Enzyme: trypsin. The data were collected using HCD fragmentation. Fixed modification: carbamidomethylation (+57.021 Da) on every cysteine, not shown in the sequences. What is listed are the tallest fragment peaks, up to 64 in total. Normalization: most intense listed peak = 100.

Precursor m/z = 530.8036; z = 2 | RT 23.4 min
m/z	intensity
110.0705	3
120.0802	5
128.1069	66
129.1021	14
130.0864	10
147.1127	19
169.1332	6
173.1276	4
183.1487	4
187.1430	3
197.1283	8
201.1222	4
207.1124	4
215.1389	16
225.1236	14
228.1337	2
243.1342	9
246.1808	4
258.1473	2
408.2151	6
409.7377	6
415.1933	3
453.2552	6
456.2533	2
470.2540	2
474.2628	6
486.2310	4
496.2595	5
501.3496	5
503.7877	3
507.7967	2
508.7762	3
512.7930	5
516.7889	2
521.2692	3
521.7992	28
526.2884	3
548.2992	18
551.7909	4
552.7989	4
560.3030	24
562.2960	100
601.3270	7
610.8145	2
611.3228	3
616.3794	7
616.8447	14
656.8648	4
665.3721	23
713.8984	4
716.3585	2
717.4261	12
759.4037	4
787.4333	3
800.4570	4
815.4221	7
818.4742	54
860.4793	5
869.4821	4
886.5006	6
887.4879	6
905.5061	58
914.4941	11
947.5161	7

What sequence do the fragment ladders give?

From precursor m/z 530.8036 and charge 2+, the neutral mass comes to 1059.593 Da.

y ladder, read from the C-terminal end, beginning with water plus a proton (19.018):
y1 147.1127: +128.0949 = K
y2 246.1808: +99.0681 = V
y4 501.3496: +255.1688 = a gap that may be R + V (this step gives no order)
y5 616.3794: +115.0298 = D
y6 717.4261: +101.0467 = T
y7 818.4742: +101.0481 = T
y8 905.5061: +87.0319 = S
Final y -> MH+: 155.09 = L/I with the terminal +42.01

b series from the N-terminal end, starting value H+ (1.007):
b2 243.1342: +242.1269 = a gap that may be E + L/I, or K + N (this step gives no order)
b 716.3585: +473.2243 = a stretch of undetermined residues
b 815.4221: +99.0636 = V
b 914.4941: +99.0720 = V
From the end of the b ladder to the whole peptide (MH+, less water): 128.10 = K

Across the two ladders, b 716.3585 to the complement of y 501.3496: 156.10 = R

Assigned peptide [Acetyl]-LSTTDRVVK, theoretical mass 1059.592 Da. Telling L from I takes more than these masses.

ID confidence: 99%
Peak labels:
ion	m/z
a1	128.1069
y8	905.5061
y7	818.4742
parent-18^2+	521.7992
y1	147.1127
a2	215.1389
b2-18	225.1236
y1-18	129.1021
y6	717.4261
b8	914.4941
y1-17	130.0864
b2	243.1342
b7	815.4221
y5	616.3794
y7^2+	409.7377
y8^2+	453.2552
y8-18	887.4879
b7^2+	408.2151
a8	886.5006
y4	501.3496
y2	246.1808
y7-18	800.4570
a7	787.4333
b6	716.3585